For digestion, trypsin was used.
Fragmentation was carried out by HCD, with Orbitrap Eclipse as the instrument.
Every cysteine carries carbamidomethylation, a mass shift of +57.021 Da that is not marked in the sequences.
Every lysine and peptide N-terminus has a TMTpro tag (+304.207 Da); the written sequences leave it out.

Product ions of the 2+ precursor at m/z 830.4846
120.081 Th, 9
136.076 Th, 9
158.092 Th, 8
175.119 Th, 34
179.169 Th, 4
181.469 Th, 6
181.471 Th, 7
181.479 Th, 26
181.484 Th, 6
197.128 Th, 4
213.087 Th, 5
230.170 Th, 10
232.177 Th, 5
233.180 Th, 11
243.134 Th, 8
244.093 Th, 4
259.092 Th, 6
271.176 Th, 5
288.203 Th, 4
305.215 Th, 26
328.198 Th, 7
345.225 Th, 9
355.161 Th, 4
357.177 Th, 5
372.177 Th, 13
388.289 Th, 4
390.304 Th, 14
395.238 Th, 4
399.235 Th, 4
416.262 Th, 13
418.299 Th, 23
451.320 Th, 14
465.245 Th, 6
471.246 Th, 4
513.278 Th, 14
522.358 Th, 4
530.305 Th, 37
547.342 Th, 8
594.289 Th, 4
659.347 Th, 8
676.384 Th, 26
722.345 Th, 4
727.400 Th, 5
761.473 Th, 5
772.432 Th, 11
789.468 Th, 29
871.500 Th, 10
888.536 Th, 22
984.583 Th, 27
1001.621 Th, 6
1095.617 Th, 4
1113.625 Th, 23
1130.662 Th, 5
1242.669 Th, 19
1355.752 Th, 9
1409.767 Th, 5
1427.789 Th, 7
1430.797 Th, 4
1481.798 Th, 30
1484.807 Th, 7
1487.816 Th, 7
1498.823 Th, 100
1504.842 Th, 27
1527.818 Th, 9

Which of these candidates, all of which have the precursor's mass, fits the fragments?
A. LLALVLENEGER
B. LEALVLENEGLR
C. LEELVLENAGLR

LEELVLENAGLR, candidate C. For the b and y ions, the match counts are 3 for A, 7 for B and 18 for C.

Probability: 99%
What each peak is:
158.092 → y1-NH3
175.119 → y1
243.134 → int(EL)
244.093 → int(EN)
259.092 → int(EE)
271.176 → y2-NH3
288.203 → y2
305.215 → intact tag
328.198 → y3-NH3
345.225 → y3
357.177 → int(LEN)
372.177 → int(EEL)
390.304 → a1
399.235 → y4-NH3
416.262 → y4
418.299 → b1
471.246 → int(EELV)
513.278 → y5-NH3
530.305 → y5
547.342 → b2
659.347 → y6
676.384 → b3
761.473 → a4
772.432 → y7
789.468 → b4
871.500 → y8
888.536 → b5
984.583 → y9
1001.621 → b6
1095.617 → y10-H2O
1113.625 → y10
1130.662 → b7
1242.669 → y11